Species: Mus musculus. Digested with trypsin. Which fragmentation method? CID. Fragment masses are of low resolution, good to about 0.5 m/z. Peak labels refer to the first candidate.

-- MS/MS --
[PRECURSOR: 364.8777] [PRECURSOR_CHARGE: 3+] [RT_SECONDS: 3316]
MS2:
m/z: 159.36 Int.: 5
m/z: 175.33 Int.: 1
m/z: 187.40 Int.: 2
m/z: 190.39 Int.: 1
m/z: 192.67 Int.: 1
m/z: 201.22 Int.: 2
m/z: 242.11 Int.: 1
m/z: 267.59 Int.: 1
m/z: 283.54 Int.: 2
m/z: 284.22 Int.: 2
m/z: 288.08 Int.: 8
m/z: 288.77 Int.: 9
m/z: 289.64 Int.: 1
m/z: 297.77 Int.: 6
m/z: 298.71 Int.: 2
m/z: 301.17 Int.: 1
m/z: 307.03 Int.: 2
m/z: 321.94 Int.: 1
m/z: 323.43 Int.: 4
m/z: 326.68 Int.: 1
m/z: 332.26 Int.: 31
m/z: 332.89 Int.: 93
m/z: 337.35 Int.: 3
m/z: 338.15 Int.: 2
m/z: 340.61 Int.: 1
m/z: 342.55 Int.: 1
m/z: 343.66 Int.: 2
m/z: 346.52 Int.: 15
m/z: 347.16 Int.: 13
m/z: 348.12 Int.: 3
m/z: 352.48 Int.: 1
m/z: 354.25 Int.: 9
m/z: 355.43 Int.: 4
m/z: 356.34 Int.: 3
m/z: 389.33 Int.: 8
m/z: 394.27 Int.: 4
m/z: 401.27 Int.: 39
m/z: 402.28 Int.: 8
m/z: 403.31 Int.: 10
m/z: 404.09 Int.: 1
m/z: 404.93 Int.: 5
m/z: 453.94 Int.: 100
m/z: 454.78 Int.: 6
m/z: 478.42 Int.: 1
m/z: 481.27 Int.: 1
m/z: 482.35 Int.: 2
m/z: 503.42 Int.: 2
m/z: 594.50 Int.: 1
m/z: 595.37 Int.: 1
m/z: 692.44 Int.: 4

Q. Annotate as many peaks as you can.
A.
288.08	y2
401.27	y3
453.94	y7++
503.42	y8++
482.35	b4
692.44	b6
346.52	b6++
403.31	b7++
404.93	y7-H3PO4++
481.27	b5-H3PO4
354.25	b7-H3PO4++
332.26	prec-H3PO4+++
402.28	y3 13C

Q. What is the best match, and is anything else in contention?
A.
1. SVKS(ph)PLLIR	confident, 99%

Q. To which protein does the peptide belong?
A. Titin (Ttn, A2ASS6), residues 319 to 327.

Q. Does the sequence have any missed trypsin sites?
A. 1 missed, following K3.

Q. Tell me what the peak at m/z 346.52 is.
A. Ion: b6++. m/z: 346.52. Corresponds to the first 6 residues (SVKSPL), charge 2+.

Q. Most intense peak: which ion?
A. At m/z 453.94: y7++, corresponding to the last 7 residues (KSPLLIR), charge 2+.